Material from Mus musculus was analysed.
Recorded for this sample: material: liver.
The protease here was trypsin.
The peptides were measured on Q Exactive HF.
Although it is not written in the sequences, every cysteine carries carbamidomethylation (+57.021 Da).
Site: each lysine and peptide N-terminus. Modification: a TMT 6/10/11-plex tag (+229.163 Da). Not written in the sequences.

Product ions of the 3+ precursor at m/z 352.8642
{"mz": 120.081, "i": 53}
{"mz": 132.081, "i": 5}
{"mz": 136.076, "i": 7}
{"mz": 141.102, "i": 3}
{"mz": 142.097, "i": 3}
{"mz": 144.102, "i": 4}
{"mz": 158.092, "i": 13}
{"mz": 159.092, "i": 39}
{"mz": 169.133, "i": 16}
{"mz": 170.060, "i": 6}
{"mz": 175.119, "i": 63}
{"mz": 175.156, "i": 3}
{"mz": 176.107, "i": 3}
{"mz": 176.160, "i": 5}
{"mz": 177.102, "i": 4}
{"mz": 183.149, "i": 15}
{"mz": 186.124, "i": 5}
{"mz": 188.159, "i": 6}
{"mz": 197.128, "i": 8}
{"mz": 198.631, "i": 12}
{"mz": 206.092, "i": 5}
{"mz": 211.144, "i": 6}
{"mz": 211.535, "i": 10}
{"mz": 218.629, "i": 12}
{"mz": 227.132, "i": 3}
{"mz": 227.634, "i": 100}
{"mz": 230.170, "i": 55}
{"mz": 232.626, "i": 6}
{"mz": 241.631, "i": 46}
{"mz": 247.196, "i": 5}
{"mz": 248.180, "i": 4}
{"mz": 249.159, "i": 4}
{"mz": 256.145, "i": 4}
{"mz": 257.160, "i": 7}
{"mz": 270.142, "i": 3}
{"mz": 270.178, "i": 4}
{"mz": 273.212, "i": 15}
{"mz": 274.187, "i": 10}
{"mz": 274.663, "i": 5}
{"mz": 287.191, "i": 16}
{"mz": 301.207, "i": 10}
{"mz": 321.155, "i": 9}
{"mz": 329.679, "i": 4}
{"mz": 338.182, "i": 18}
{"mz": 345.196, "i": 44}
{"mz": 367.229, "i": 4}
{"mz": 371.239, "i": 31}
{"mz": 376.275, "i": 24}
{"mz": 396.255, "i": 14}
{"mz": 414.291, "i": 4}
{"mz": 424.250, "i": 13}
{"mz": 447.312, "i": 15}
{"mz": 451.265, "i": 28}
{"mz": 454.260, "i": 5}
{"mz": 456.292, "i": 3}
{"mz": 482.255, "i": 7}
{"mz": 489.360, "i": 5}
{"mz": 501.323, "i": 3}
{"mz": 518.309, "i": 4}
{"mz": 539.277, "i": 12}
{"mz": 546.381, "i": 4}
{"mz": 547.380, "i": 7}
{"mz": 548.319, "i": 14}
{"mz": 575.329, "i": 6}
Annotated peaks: Imm-F 120.081, y1-NH3 158.092, y1 175.119, y3(2+) 186.124, cleaved tag 230.170, b2-H2O(2+) 232.626, b2(2+) 241.631, y2-NH3 257.160, b3(2+) 270.142, y2 274.187, b1 345.196, y3 371.239, a2 454.260, b2 482.255, y4 518.309, b3 539.277, y5 575.329
Candidate peptides:
- DHGFPVR (very high)
Modified residues: only the fixed ones
Molecular formula: C45[13C]4H74N13[15N]O12
Theoretical neutral mass: 1055.5715 Da
Precursor error: -0.7 ppm
Intensity explained: 42%
Protein: Sulfite oxidase, mitochondrial (Suox, Q8R086)
Residues: 361-367
Observed mass: 1055.571 Da